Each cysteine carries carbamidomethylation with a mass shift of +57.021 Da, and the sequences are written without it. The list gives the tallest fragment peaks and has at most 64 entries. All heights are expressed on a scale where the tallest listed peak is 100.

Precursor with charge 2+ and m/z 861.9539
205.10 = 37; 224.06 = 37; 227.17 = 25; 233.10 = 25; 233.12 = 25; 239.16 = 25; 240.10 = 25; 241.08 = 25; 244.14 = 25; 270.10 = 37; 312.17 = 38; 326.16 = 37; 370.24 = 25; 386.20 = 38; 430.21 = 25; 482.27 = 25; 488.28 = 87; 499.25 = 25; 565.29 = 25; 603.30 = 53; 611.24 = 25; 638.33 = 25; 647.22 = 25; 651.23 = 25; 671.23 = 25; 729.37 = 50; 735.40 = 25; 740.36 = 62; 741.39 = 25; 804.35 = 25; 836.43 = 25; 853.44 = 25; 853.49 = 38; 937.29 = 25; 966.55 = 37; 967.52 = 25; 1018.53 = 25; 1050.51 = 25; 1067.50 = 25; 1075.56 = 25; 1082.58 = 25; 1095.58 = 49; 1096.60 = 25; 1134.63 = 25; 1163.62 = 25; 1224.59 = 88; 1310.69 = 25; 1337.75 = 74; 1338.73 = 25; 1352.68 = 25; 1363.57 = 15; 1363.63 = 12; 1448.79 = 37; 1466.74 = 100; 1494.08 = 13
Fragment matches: 488.28: y4, 603.30: y5 +D, 740.36: y6 +H, 853.44: y7 +L, 966.55: y8 +I, 1095.58: y9 +E, 1224.59: y10 +E, 1466.74: y12 +EL, 386.20: b3 +KQE, 836.43: y7-17, 482.27: b4-17
Candidate peptides:
  KQELEEILHDLEAR | very high
Modifications: none
Molecular formula: C74H123N21O26
Mass error: -0.9 ppm
Bond coverage: 9 of 13
Order not shown by the fragments: K1-Q2, L11-R14

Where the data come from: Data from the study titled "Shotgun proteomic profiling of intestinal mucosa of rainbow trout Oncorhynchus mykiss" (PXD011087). organism=Oncorhynchus mykiss. Sample details: material: posterior intestinal mucosa; treatment: Yersinia ruckeri biotype 2 (A7959-11) bath exposure; time: 3 days post exposure; extract: FASP tryptic digest. The peptides result from digestion with trypsin. Data acquired on TripleTOF 5600.